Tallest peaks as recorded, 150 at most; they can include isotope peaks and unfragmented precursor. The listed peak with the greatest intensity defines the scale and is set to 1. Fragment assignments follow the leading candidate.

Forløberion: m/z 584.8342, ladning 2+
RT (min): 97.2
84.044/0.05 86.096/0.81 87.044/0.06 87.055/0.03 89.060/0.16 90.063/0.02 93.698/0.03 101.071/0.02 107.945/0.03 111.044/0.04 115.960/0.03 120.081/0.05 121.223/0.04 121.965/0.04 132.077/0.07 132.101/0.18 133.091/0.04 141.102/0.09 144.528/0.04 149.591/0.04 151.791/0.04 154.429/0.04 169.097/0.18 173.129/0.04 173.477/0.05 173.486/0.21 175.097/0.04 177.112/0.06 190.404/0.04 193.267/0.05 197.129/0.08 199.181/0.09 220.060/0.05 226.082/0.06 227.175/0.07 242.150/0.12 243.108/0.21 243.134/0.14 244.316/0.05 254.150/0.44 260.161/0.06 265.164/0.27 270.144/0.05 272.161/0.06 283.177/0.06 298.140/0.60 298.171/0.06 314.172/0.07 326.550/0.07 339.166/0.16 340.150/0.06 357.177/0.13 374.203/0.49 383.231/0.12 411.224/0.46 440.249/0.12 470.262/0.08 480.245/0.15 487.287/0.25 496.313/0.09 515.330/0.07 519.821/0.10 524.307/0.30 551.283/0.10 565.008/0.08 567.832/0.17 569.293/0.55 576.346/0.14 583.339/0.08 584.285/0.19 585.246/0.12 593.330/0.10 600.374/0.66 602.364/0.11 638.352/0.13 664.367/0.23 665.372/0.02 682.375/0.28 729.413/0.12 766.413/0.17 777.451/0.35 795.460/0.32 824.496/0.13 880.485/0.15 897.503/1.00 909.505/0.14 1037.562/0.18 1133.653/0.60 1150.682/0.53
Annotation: [(84.044, "E-H2O immonium"), (86.096, "L/I immonium"), (87.055, "N immonium"), (101.071, "Q immonium"), (132.101, "y1"), (141.102, "internal PA-CO"), (169.097, "internal PA"), (199.181, "internal LI-CO"), (227.175, "internal LI"), (242.150, "y2-H2O"), (243.108, "internal NQ"), (243.134, "y2-NH3"), (254.150, "b3-H2O"), (260.161, "y2"), (272.161, "b3"), (298.140, "internal PAE"), (314.172, "internal AEL"), (357.177, "y3-NH3"), (374.203, "y3"), (411.224, "internal LPAE"), (440.249, "b5"), (470.262, "y4-NH3"), (487.287, "y4"), (524.307, "internal PAELI"), (551.283, "b6-H2O"), (569.293, "b6"), (600.374, "y5"), (638.352, "internal PAELIN"), (664.367, "b7-H2O"), (665.372, "b7-H2O isotope"), (682.375, "b7"), (729.413, "y6"), (777.451, "b8-H2O"), (795.460, "b8"), (880.485, "y8-NH3"), (897.503, "y8"), (909.505, "b9"), (1037.562, "b10")]
Possible identities:
1) ASLPAELINQI [almost certain, 99%]
Modified residues: none | Calculated monoisotopic mass: 1167.6499 Da | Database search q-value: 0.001 | Precursor neutral mass: 1167.654 Da

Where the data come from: The sample material stems from Homo sapiens. Conditions of this sample: run type: fraction series; strain: SK-N-MC expressing HLA-A*02:01; material: cells; health: Ewing sarcoma; treatment: untreated; extract: HLA class I peptides (bb7.2 immunoprecipitation); fraction: 3. Sample preparation did not include digestion with a protease. Instrument used: Orbitrap Fusion.